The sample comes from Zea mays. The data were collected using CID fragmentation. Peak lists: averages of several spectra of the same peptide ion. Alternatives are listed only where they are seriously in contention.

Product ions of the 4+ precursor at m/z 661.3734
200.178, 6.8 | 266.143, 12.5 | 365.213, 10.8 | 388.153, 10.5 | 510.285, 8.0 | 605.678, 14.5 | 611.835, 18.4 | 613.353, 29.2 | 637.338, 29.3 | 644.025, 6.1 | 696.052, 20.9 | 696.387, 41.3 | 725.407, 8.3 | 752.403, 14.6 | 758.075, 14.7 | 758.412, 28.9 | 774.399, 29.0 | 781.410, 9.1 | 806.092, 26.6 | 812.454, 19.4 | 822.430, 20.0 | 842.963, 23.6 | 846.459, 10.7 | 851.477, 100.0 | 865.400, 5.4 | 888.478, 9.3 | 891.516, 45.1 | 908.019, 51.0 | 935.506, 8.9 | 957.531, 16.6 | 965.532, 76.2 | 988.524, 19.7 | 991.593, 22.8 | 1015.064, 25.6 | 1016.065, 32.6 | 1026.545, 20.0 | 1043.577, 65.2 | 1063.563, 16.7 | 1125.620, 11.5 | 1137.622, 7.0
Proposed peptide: LLGSWGVDLPIRPLHTLHLYWR
Assignment confidence: very strong, 99%
Molecular formula: C127H192N34O28
Calculated mass: 2641.4645 Da
Bond coverage: 10 of 21
Order not fixed by the main ion series: G3-S4, P10-H15, T16-L17, L19-R22
Labelled peaks: 388.153 -> int. GSWG, 605.678 -> y14^3, 637.338 -> y4, 644.025 -> y15^3, 696.052 -> y17^3, 696.387 -> y17^3 13C, 758.075 -> y18^3, 758.412 -> y18^3 13C, 774.399 -> y5, 806.092 -> y20^3, 842.963 -> y13-17^2, 851.477 -> y13^2, 908.019 -> y14^2, 965.532 -> y15^2, 988.524 -> y7, 1015.064 -> y16^2, 1043.577 -> y17^2